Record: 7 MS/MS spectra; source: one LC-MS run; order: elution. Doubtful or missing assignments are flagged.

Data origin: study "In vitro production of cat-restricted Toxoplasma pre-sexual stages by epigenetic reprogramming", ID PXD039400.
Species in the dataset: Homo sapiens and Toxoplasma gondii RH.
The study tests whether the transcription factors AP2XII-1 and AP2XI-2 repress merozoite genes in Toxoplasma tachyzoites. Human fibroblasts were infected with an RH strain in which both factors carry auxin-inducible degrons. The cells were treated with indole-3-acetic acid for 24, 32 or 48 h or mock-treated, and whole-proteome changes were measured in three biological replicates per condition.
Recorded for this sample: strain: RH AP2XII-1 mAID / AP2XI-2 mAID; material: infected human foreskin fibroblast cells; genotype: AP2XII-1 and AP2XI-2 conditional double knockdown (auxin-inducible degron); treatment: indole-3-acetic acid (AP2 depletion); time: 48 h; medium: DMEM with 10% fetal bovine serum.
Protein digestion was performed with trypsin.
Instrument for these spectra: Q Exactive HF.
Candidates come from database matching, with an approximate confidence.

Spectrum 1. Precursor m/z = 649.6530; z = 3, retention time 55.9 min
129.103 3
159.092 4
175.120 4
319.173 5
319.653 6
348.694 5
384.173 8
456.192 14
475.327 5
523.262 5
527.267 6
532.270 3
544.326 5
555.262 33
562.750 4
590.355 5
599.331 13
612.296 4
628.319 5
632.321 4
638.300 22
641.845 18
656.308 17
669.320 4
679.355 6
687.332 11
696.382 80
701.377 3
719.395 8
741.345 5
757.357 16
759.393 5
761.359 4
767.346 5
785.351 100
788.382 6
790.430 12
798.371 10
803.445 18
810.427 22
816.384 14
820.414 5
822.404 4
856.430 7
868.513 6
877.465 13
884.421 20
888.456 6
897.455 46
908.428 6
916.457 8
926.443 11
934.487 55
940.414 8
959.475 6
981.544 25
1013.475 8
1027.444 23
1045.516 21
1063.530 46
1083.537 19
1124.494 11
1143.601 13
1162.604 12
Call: M[+15.9949]T[-18.0106]GPAVTEVEGSAEDKVTK - fair; alternatively M[+15.9949]TGPAVT[-18.0106]EVEGSAEDKVTK - speculative
The doubt is over which residue is modified.
Peak identities (best match): 785.351 [b8], 934.487 [y9], 1063.530 [y10], 555.262 [b6], 638.300 [b7-H2O], 1045.516 [y10-H2O], 884.421 [b9], 656.308 [b7], 757.357 [a8], 456.192 [b5], 877.465 [y8], 790.430 [y7], 1162.604 [y11], 719.395 [y6], 856.430 [a9], 527.267 [a6], 590.355 [y5], 523.262 [y10-H2O++], 628.319 [a7], 475.327 [y4], 767.346 [b8-H2O], 532.270 [y10++], 129.103 [y1-H2O]

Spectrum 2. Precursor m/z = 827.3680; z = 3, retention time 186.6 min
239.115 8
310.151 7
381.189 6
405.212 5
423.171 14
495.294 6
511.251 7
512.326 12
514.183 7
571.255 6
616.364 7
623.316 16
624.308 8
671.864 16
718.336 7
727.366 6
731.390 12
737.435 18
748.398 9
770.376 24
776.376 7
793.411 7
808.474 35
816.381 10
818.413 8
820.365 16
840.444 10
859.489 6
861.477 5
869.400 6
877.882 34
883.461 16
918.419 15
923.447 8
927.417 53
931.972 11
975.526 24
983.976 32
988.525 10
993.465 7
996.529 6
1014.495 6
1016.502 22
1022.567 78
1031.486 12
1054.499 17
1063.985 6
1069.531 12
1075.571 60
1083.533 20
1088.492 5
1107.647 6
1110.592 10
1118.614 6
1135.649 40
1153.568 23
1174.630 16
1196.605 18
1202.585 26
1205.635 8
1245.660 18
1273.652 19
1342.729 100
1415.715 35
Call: C[+39.9949]PLC[+57.0215]LVDNYDFRGETNMHQK - tentative
Peak identities: 927.417 [y15++], 877.882 [y14++], 983.976 [y16++], 820.365 [y13++], 918.419 [y15-H2O++], 624.308 [y10++], 514.183 [b4], 869.400 [y7-H2O], 1063.985 [y17++]

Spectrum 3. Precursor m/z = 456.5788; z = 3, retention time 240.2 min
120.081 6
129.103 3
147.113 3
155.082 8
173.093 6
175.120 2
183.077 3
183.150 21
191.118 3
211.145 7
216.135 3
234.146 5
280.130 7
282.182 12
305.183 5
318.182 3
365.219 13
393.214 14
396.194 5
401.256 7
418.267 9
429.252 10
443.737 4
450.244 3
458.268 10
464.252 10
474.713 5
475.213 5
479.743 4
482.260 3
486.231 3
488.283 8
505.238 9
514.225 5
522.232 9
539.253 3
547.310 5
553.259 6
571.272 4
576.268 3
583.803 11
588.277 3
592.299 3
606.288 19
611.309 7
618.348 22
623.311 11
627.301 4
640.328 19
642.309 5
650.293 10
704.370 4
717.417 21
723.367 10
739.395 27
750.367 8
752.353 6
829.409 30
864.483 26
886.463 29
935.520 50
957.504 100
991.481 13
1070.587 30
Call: unidentified

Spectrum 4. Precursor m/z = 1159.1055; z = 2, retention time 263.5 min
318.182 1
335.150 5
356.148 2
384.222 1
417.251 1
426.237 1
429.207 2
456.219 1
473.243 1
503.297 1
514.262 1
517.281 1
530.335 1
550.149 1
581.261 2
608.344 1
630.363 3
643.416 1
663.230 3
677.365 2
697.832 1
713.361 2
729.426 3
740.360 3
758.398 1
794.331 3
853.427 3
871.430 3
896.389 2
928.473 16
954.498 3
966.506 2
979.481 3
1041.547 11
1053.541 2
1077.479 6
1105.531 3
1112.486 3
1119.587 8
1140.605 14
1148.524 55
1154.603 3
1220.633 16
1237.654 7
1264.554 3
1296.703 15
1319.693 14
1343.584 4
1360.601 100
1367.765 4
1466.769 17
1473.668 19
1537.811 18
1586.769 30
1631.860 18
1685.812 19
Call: IAQAFVVLLPDAPSVGVMGDC[+57.0215]R at M+2 - good
Calculated monoisotopic mass: 2314.1814 Da
Peak identities: 1360.601 [y13], 1148.524 [y11], 1586.769 [y15], 1473.668 [y14], 1685.812 [y16], 1077.479 [y10], 335.150 [y2], 1343.584 [y13-NH3], 630.363 [b6], 729.426 [b7], 794.331 [y7], 966.506 [y18++], 514.262 [b5-NH3], 318.182 [internal-AFV], 384.222 [b4], 417.251 [internal-AFVV]

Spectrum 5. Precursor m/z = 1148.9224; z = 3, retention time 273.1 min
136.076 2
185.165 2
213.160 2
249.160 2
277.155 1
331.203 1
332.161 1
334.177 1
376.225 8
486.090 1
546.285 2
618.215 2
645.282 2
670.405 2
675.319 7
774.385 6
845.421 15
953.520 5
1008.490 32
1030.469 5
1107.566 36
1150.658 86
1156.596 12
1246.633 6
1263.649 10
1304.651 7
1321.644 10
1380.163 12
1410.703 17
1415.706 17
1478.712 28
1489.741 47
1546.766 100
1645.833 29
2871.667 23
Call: VLYLGAAN[+0.9840]GTTVSHVSDIVGPEGVVYAVEFSHR - good
Calculated monoisotopic mass: 3443.7361 Da
Peak identities: 1546.766 [y14], 1489.741 [y13], 1107.566 [y9], 1008.490 [y8], 1645.833 [y15], 1478.712 [y29++], 845.421 [y7], 1321.644 [y25++], 1263.649 [y11], 376.225 [b3], 675.319 [y5], 1246.633 [y11-NH3], 774.385 [y6], 213.160 [b2], 670.405 [b7-H2O], 546.285 [y4], 136.076 [imm Y], 185.165 [a2], 249.160 [internal-LY-CO], 334.177 [internal-YLG], 277.155 [internal-LY]

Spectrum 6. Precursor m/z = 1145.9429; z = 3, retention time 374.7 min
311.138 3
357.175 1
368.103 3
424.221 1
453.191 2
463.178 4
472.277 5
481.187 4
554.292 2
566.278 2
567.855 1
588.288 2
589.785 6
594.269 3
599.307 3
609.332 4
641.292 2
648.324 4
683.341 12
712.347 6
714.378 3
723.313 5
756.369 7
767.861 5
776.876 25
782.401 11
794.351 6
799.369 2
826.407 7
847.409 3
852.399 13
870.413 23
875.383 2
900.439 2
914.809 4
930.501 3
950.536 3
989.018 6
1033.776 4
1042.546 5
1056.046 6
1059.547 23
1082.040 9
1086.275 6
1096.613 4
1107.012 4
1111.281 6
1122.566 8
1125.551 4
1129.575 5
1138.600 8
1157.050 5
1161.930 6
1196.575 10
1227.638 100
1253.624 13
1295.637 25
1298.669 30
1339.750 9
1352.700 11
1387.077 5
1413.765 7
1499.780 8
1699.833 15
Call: [+27.9949]-LQSHFASAPGTAVQEVFLLLAPAPTFNQPVEK - speculative
Peak identities: 1227.638 [y11], 1298.669 [y12], 776.876 [b15++], 1295.637 [b13], 1059.547 [y9], 870.413 [b8], 852.399 [b8-H2O], 1352.700 [b26-H2O++], 1196.575 [b12], 826.407 [b16++], 712.347 [b6], 589.785 [b12-H2O++], 472.277 [y4], 767.861 [b15-H2O++], 1125.551 [b11], 648.324 [b13++], 714.378 [y6], 799.369 [b7], 554.292 [internal-PGTAVQ], 357.175 [b3]

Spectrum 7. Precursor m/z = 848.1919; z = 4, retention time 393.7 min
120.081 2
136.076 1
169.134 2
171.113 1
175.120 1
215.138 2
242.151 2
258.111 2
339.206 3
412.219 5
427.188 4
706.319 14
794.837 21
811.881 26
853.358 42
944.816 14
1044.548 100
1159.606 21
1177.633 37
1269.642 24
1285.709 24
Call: VAMQEFM[+15.9949]IAPVGASTIQEAIQIGAEVYQHLK at M+1 - speculative; alternatively VAM[+15.9949]QEFMIAPVGASTIQEAIQIGAEVYQHLK at M+1 - speculative
The doubt is over which residue is modified.
Peak identities (best match): 1044.548 [y9], 853.358 [b7], 1285.709 [y11], 706.319 [b6], 412.219 [internal-PVGAS], 120.081 [imm F], 215.138 [internal-TI], 258.111 [internal-QE], 242.151 [internal-IQ], 136.076 [imm Y], 171.113 [b2]